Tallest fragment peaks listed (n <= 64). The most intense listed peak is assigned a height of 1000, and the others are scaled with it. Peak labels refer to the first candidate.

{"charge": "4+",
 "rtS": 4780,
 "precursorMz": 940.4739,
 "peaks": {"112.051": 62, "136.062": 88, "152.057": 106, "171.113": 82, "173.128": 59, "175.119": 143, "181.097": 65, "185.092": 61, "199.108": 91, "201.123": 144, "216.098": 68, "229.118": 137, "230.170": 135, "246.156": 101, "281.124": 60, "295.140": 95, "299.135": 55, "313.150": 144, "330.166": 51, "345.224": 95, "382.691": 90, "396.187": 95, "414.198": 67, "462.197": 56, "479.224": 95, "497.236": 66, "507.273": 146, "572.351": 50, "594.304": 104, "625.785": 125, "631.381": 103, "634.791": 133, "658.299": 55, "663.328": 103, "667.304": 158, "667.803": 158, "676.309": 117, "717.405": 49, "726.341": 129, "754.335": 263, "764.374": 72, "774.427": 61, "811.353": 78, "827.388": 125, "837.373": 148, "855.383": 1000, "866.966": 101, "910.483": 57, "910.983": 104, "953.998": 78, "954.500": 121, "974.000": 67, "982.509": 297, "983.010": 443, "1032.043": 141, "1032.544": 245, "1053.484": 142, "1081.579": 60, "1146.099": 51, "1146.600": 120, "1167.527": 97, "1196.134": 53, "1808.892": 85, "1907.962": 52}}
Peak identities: y1 = 175.119; y2 = 246.156; y3 = 345.224; y5 = 572.351; y8++ = 631.381; y10++ = 717.405; y11++ = 774.427; y13++ = 866.966; y14++ = 910.483; y15++ = 953.998; y16++ = 982.509; y17++ = 1032.043; y18++ = 1081.579; y19++ = 1146.099; b2 = 507.273; b3 = 594.304; b4 = 754.335; b5 = 855.383; b7 = 1053.484; b8 = 1167.527; y16-NH3++ = 974.000; b5-H2O = 837.373; a4 = 726.341; a5 = 827.388; internal VA = 171.113; internal TV-CO = 173.128; internal TP-H2O = 181.097; internal TP = 199.108; internal TV = 201.123; internal TN = 216.098; internal VE = 229.118; internal PTN-H2O = 295.140; internal PTN = 313.150; internal TVE = 330.166; internal TPTN = 414.198; y14++ isotope = 910.983; y15++ isotope = 954.500; y16++ isotope = 983.010; y17++ isotope = 1032.544; y19++ isotope = 1146.600
Top hit: (+304.21)-SDSC(+57.02)TPTNTTVEVVGSSGQNGDEK(+304.21)QNIVAR, very high
Monoisotopic mass: 3757.8674 Da | Precursor mass error: -0.2 ppm | Bonds covered: 20 of 29 | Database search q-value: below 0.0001 | Source protein: Muscarinic acetylcholine receptor M2 (CHRM2, P08172) | Observed mass: 3757.866 Da

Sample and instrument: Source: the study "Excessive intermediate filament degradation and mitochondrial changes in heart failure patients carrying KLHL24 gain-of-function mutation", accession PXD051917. Source organism: Homo sapiens. The digestion used trypsin. These are HCD spectra acquired on Orbitrap Exploris 480.